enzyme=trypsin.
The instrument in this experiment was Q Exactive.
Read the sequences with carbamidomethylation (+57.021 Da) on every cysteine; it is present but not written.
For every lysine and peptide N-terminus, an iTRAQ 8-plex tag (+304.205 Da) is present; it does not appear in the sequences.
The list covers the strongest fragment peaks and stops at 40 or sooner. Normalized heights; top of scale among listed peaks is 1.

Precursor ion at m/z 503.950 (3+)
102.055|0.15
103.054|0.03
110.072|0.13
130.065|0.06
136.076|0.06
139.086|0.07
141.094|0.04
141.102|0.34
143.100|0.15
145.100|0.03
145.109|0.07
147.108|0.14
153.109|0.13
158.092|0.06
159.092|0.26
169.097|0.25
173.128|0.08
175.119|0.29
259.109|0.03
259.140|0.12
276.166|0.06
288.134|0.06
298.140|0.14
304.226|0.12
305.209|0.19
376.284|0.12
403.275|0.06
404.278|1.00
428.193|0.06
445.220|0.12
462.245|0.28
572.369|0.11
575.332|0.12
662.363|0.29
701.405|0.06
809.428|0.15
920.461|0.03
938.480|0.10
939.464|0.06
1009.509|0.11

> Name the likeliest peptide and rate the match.
VPAEFSIWTR, probability 99%

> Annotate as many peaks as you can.
175.119 -> y1, 276.166 -> y2, 462.245 -> y3, 575.332 -> y4, 662.363 -> y5, 809.428 -> y6, 938.480 -> y7, 1009.509 -> y8, 404.278 -> b1, 572.369 -> b3, 701.405 -> b4, 158.092 -> y1-NH3, 259.140 -> y2-NH3, 445.220 -> y3-NH3, 920.461 -> y7-H2O, 376.284 -> a1, 141.102 -> internal PA-CO, 169.097 -> internal PA, 288.134 -> internal WT, 298.140 -> internal PAE, 102.055 -> imm. E, 159.092 -> imm. W

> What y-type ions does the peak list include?
y1, y2, y3, y4, y5, y6, y7 and y8.

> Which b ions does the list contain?
b1, b3 and b4.